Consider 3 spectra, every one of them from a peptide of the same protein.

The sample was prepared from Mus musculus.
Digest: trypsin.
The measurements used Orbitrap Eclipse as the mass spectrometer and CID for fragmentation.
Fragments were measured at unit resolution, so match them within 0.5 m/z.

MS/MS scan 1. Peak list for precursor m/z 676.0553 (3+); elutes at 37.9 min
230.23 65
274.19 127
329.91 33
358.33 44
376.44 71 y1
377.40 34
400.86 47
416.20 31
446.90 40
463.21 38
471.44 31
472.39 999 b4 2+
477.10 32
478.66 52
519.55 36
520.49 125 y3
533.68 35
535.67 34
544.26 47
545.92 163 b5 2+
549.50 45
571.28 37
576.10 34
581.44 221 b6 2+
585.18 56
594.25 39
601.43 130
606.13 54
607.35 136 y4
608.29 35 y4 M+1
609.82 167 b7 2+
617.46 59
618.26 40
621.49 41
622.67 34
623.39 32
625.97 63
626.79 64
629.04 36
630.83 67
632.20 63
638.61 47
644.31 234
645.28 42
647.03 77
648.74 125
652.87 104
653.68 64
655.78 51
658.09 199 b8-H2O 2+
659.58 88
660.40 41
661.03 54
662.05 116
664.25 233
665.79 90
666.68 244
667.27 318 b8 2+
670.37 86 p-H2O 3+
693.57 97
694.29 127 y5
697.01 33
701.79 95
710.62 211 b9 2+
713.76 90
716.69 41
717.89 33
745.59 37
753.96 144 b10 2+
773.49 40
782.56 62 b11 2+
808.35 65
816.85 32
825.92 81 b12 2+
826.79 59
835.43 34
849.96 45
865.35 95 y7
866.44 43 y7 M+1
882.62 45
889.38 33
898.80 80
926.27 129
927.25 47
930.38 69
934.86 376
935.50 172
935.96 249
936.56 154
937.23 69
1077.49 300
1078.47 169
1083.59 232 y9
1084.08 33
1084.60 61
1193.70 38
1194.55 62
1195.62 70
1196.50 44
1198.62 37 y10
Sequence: [TMT6plex]-QK[TMT6plex]LDFAGNSSGSK[TMT6plex] [high]

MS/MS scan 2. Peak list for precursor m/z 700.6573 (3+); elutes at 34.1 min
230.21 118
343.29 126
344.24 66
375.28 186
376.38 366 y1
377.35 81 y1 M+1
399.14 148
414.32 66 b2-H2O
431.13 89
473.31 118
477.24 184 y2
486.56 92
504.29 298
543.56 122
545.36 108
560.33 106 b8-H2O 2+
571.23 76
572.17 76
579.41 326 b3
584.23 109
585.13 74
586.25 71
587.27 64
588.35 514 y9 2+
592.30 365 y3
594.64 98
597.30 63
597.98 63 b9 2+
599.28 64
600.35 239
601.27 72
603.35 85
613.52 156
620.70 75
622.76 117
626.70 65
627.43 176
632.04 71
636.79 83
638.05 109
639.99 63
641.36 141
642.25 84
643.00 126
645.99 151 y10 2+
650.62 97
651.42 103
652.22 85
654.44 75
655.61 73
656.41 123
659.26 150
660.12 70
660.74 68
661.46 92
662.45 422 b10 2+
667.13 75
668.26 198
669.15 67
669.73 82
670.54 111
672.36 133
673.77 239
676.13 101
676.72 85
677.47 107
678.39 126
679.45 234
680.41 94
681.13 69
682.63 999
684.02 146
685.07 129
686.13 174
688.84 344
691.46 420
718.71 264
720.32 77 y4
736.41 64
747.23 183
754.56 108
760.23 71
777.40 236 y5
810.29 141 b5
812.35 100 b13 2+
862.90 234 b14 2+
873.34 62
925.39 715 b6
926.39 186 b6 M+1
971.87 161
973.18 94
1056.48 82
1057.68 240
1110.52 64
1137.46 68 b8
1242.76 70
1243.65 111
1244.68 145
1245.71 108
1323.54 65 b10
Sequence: [TMT6plex]-DSFC[Carbamidomethyl]ADPDGEGQDTK[TMT6plex] [high]

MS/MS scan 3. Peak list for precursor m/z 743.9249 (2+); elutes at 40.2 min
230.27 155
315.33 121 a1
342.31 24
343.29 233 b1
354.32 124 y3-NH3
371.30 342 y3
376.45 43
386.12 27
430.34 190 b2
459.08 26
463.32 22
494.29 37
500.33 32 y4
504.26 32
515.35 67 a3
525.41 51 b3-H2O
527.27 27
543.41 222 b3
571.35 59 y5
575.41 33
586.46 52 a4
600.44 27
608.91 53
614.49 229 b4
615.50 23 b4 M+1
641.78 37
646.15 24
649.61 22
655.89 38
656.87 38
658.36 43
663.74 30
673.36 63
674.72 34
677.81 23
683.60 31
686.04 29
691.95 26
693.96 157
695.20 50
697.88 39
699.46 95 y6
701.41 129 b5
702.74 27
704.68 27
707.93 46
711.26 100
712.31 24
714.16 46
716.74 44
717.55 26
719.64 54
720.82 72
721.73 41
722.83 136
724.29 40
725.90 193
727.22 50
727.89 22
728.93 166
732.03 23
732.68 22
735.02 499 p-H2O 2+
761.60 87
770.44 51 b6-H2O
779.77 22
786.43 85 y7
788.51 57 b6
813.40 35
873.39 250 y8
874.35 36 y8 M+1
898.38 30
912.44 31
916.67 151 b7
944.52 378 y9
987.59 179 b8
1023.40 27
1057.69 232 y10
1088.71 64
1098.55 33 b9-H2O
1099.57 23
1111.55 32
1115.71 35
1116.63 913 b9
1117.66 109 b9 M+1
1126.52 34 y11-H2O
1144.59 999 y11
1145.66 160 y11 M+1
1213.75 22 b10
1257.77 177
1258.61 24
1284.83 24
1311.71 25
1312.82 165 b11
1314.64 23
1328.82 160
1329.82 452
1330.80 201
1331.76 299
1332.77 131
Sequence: [TMT6plex]-ISLASSQAEPVR [high]

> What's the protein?
Proliferation marker protein Ki-67 (Mki67, E9PVX6).